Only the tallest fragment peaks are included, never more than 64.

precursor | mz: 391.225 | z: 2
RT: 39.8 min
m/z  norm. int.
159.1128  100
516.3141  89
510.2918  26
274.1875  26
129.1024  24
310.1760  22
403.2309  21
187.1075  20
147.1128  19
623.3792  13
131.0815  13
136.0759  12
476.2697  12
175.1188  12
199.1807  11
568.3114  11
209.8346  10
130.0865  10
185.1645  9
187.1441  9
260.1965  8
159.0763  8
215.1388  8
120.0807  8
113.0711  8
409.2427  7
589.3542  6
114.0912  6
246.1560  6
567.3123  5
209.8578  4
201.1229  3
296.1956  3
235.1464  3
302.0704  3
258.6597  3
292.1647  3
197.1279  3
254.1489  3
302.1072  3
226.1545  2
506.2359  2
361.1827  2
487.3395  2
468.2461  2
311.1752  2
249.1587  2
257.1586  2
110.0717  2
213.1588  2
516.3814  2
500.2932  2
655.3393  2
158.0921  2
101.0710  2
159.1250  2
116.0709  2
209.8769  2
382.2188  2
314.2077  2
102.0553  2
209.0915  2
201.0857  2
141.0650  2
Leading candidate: GTITVYK (secure)
Modifications: none
Monoisotopic mass: 780.4382 Da
Explained intensity: 27%
Backbone bonds with an ion: 5 of 6
Protein's organism: Liquorilactobacillus hordei
Neutral mass: 780.435 Da
Stretches of unproven order: G1-T2
Assigned peaks: 510.2918 = y4; 129.1024 = y1-18; 310.1760 = y2; 147.1128 = y1; 623.3792 = y5; 131.0815 = a2; 136.0759 = immonium Y; 130.0865 = y1-17; 159.0763 = b2; 409.2427 = y3; 296.1956 = internal ITV-18; 292.1647 = y2-18; 254.1489 = b3-18; 382.2188 = precursor-18^2+; 314.2077 = internal ITV; 141.0650 = b2-18

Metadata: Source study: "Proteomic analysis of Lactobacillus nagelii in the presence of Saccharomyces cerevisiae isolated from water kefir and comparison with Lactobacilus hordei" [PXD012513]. Sample details: organism: Liquorilactobacillus hordei; strain: TMW 1.1822; material: whole culture cells; treatment: none (single culture); time: 10 hour; medium: water kefir medium. Enzymatic digestion was performed using trypsin. Fragmentation was carried out by HCD, with Q Exactive HF as the instrument.